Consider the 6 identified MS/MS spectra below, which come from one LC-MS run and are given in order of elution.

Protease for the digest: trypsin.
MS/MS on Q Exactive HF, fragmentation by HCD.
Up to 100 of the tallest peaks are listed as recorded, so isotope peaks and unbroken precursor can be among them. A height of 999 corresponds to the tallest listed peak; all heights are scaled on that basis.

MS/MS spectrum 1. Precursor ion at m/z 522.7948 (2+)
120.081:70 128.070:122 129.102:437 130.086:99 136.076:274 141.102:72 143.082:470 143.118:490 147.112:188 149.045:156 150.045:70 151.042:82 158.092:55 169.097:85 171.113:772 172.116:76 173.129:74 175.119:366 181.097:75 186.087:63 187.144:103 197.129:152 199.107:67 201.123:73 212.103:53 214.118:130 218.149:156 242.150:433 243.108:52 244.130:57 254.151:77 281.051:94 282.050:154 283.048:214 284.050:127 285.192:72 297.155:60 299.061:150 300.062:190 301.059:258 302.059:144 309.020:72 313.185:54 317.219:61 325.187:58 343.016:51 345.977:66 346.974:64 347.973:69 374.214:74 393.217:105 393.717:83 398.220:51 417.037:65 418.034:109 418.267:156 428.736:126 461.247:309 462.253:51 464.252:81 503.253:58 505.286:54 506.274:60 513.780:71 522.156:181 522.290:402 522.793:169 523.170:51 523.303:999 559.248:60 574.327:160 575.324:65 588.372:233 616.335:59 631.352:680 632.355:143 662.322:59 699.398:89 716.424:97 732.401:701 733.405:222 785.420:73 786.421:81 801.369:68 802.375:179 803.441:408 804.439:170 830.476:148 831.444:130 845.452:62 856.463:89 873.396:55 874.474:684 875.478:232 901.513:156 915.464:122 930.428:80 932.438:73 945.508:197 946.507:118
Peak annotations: y1 +K at 147.11, y2 +A at 218.15, y3 +V at 317.22, y4 +T at 418.27, y6 +GL at 588.37, y7 +Q at 716.42, y8 +N at 830.48, y9 +A at 901.51, b2 +AA at 143.08, b3 +A at 214.12, y1-18 at 129.10, y1-17 at 130.09, y2-17 at 201.12, y7-17 at 699.40, prec-17^2 at 513.78
Putative peptide: AAANQGLTVAK at M+1 - almost certain, 99%
Intensity explained: 16%
Neutral mass: 1043.575 Da (M+1 peak)
Stretches of unproven order: G6-L7

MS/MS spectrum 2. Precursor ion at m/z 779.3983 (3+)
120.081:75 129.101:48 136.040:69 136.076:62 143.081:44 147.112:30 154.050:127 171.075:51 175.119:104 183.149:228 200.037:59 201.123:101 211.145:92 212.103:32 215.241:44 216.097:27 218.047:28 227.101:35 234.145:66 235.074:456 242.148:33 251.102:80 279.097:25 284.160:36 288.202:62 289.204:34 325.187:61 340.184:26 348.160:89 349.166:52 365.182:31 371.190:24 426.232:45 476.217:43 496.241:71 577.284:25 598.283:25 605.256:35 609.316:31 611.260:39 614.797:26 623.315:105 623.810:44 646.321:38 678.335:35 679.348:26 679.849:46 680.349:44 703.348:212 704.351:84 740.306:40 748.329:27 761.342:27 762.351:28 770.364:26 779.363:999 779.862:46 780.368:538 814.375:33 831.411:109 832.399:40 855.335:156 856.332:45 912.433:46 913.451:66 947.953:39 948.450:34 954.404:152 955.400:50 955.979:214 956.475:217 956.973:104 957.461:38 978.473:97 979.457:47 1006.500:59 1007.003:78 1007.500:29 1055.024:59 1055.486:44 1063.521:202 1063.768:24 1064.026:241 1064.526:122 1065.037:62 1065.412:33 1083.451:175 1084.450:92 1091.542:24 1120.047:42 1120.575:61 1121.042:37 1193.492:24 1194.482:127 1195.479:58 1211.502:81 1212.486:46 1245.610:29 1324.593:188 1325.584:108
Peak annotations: y1 +R at 175.12, y7 at 646.32, y8 +G at 703.35, y9 +Q at 831.41, y10 +F at 978.47, y11 +L at 1091.54, y18^2 at 955.98, y19^2 +T at 1006.50, y20^2 +N at 1063.52, y21^2 +L at 1120.05, b2 +PL at 211.15, b3 +N at 325.19, b4 +T at 426.23, b11 at 1245.61, b11^2 at 623.32, b12^2 +L at 679.85, y9-17 at 814.38, y20-17^2 at 1055.02, b11-17^2 at 614.80, a2 at 183.15, PEL internal at 340.18, imm(F) at 120.08, b12^2 13C at 680.35, y8 13C at 704.35, y18^2 13C at 956.48, y18^2 13C2 at 956.97, y19^2 13C at 1007.00, y19^2 13C2 at 1007.50, y20^2 13C at 1064.03, y20^2 13C2 at 1064.53
Putative peptide: PLNTPERPNPELFQGGNSAAAR - highly likely, 90%
Intensity explained: 33%
Neutral mass: 2335.173 Da
Stretches of unproven order: P5-E11, G16-A21

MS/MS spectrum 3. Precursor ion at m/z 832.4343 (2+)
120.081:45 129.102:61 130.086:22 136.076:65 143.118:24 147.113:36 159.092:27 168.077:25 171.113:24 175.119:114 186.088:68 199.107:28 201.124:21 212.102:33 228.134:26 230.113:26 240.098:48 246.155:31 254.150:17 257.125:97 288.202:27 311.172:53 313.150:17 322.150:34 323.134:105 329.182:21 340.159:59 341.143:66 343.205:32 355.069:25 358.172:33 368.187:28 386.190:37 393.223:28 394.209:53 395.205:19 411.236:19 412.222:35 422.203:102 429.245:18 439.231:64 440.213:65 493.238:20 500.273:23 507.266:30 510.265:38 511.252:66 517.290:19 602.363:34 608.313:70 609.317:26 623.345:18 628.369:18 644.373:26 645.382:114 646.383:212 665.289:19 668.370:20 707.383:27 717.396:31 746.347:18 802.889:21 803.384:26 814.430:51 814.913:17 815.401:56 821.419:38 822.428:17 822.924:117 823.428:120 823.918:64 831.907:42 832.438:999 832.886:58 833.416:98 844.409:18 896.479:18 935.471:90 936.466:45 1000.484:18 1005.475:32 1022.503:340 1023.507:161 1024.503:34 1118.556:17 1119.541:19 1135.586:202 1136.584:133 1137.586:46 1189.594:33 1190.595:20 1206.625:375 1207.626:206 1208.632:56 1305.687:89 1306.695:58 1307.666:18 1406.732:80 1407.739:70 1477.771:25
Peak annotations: y1 +R at 175.12, y2 +A at 246.16, y3 +F at 393.22, y4 +N at 507.27, y5 +T at 608.31, y6 +V at 707.38, y7 +N at 821.42, y8 +N at 935.47, y9 +S at 1022.50, y10 +L at 1135.59, y11 +A at 1206.63, y12 +V at 1305.69, y13 +T at 1406.73, y14 +A at 1477.77, b2 +QG at 186.09, b3 +A at 257.13, b4 +T at 358.17, y9-17 at 1005.48, y10-17 at 1118.56, y11-17 at 1189.59, b2-18 at 168.08, b3-17 at 240.10, b4-18 at 340.16, b4-17 at 341.14, b5-18 at 439.23, b5-17 at 440.21, b6-18 at 510.27, b6-17 at 511.25, b7-18 at 623.35, prec-18^2 at 822.92, VA-28 internal at 143.12, VA internal at 171.11, TV internal at 201.12, GAT-18 internal at 212.10, GAT internal at 230.11, GATV internal at 329.18, imm(F) at 120.08, y5 13C at 609.32, y7 13C at 822.43, prec-18^2 13C at 823.43, y9 13C at 1023.51, y9 13C2 at 1024.50, y10 13C at 1136.58, y10 13C2 at 1137.59, y11-17 13C at 1190.60, y11 13C at 1207.63, y11 13C2 at 1208.63, y12 13C at 1306.70, y13 13C at 1407.74
Putative peptide: QGATVALSNNVTNFAR at M+1 - almost certain, 99%
Intensity explained: 54%
Neutral mass: 1662.854 Da (M+1 peak)
Stretches of unproven order: Q1-G2

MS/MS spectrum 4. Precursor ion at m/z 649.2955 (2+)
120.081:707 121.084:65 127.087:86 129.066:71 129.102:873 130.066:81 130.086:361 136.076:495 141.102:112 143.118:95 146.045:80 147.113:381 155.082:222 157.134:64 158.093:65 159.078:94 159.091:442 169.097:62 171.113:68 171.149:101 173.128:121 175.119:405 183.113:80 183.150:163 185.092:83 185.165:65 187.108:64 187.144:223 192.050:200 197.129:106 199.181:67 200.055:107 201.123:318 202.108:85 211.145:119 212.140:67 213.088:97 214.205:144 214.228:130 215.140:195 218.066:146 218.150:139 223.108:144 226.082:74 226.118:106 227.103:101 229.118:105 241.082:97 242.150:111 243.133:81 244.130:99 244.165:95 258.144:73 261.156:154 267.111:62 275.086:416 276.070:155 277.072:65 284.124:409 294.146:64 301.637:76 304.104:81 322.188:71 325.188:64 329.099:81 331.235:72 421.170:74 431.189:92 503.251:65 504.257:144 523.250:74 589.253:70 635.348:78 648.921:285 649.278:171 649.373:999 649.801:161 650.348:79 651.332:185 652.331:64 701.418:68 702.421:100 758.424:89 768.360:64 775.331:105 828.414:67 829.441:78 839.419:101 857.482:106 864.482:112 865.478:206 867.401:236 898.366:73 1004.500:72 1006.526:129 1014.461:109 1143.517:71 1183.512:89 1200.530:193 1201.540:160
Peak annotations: y1 +K at 147.11, y2 +N at 261.16, y4 +GW at 504.26, y5 +F at 651.33, y7 +SE at 867.40, y8 +F at 1014.46, y9 +E at 1143.52, y10 +G at 1200.53, b2 +PG at 155.08, b3 +E at 284.12, b4 +F at 431.19, y1-18 at 129.10, y1-17 at 130.09, y2-17 at 244.13, y10-17 at 1183.51, a2 at 127.09, GEFS internal at 421.17, imm(F) at 120.08, imm(W) at 159.09, imm(F) 13C at 121.08, y5 13C at 652.33, y10 13C at 1201.54
Putative peptide: PGEFSEFGWNK - almost certain, 99%
Intensity explained: 34%
Neutral mass: 1296.576 Da
Stretches of unproven order: S5-E6, G8-W9

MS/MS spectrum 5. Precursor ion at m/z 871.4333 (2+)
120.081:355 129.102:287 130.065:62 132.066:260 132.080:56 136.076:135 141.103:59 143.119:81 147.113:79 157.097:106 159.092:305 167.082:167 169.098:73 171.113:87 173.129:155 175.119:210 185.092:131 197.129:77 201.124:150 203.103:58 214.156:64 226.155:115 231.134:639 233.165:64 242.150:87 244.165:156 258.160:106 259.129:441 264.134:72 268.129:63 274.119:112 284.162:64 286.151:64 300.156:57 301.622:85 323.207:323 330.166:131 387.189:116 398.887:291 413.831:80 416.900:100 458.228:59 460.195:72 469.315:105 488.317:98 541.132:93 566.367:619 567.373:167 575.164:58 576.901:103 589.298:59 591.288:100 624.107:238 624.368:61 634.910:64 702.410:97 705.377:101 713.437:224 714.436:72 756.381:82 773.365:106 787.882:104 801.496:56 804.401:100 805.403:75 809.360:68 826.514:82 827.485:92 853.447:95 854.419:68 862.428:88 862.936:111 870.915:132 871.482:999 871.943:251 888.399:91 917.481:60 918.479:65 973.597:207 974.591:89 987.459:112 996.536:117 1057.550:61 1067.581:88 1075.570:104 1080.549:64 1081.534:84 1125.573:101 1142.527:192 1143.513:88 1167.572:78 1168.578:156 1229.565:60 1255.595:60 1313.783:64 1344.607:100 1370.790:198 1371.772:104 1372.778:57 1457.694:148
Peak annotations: y1 +R at 175.12, y5 at 589.30, y7 +SQ at 804.40, y8 +L at 917.48, y9 +Y at 1080.55, y10 +S at 1167.57, b2 +SW at 274.12, b3 +W at 460.20, y2-18 at 258.16, imm(Y) at 136.08, imm(W) at 159.09, y7 13C at 805.40, y8 13C at 918.48, y10 13C at 1168.58
Putative peptide: SWWLSYLSQQANTR at M+2 - highly likely, 85%
Intensity explained: 12%
Neutral mass: 1740.852 Da (M+2 peak)
Stretches of unproven order: S1-W2, S8-Q9, Q10-T13

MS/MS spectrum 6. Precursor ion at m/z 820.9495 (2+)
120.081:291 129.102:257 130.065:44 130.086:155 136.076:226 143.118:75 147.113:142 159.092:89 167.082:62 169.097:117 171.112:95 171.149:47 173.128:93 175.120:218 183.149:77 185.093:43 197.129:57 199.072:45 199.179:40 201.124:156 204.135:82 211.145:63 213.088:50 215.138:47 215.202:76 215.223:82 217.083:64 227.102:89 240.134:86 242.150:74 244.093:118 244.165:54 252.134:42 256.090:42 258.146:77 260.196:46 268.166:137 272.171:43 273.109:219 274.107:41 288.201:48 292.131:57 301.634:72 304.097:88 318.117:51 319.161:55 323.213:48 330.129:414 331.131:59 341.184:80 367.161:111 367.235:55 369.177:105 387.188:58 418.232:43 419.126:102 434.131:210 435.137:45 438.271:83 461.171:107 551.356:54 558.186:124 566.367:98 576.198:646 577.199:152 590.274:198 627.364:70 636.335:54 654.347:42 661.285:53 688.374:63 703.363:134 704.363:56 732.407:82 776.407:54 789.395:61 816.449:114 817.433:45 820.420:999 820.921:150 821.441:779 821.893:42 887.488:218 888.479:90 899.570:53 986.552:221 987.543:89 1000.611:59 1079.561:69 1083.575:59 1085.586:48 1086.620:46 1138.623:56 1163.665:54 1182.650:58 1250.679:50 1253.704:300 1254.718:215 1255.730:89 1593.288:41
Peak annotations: y1 +K at 147.11, y2 +G at 204.14, y3 +D at 319.16, y4 +V at 418.23, y6 +GD at 590.27, y7 +L at 703.36, y8 +L at 816.45, y9 +A at 887.49, y10 +V at 986.55, y13 +PAV at 1253.70, y13^2 at 627.36, b2 +LG at 171.11, b3 +S at 258.15, b4 +E at 387.19, b7 +PAV at 654.35, y1-18 at 129.10, y1-17 at 130.09, b3-18 at 240.13, b4-18 at 369.18, b7-18 at 636.34, a2 at 143.12, PAV internal at 268.17, DVD internal at 330.13, PAVV internal at 367.24, PAVVA internal at 438.27, PAVVAL internal at 551.36, DVD internal 13C at 331.13, y7 13C at 704.36, y13 13C at 1254.72, y13 13C2 at 1255.73
Putative peptide: LGSEPAVVALLGDVDGK at M+1 - almost certain, 99%
Intensity explained: 32%
Neutral mass: 1639.884 Da (M+1 peak)
Stretches of unproven order: L1-G2, P5-V7, G12-D13